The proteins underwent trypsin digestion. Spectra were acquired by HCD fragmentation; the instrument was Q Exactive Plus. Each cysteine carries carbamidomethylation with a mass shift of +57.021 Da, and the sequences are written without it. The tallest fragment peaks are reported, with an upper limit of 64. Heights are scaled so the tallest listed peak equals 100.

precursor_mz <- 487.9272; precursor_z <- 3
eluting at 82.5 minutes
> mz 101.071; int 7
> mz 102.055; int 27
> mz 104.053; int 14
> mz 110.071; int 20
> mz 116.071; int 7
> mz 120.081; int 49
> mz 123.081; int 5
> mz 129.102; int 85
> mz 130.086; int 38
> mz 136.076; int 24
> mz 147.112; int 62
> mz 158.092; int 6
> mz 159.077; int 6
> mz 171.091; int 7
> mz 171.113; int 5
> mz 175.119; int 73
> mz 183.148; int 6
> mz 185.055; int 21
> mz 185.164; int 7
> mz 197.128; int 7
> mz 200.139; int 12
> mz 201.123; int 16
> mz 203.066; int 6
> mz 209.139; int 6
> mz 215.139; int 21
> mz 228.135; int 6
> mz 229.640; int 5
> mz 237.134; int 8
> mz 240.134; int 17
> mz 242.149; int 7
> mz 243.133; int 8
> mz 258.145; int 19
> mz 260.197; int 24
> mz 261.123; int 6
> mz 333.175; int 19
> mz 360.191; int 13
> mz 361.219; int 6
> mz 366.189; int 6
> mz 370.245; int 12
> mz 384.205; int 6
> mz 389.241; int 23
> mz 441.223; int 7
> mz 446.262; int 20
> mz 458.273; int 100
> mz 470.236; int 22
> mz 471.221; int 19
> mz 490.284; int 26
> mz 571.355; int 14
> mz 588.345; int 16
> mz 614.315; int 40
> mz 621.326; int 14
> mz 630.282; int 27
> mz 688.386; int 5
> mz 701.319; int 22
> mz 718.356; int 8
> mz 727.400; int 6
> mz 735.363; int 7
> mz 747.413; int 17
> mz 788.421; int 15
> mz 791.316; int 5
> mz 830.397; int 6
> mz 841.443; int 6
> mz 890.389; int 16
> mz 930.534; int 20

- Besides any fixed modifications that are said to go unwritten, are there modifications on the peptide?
  None.

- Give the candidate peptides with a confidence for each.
  KQIEDLNMTLEK (0.99)

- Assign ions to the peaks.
  129.102 y1-18; 147.112 y1; 120.081 b2-18^2; 614.315 b5; 130.086 y1-17; 102.055 imm E; 490.284 y4; 389.241 y3; 258.145 y2-18; 240.134 b2-17; 104.053 imm M; 621.326 y5; 370.245 b3; 237.134 y4-17^2; 735.363 y6; 101.071 imm Q; 727.400 b6; 841.443 b7

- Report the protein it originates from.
  Cytospin-A (Specc1l, Q2KN98), residues 661 to 672.

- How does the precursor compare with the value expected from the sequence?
  The m/z should be 487.9254 in theory, so the error is +3.6 ppm.

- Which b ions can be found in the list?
  b3, b5, b6 and b7.

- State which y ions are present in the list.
  y1, y3, y4, y5 and y6.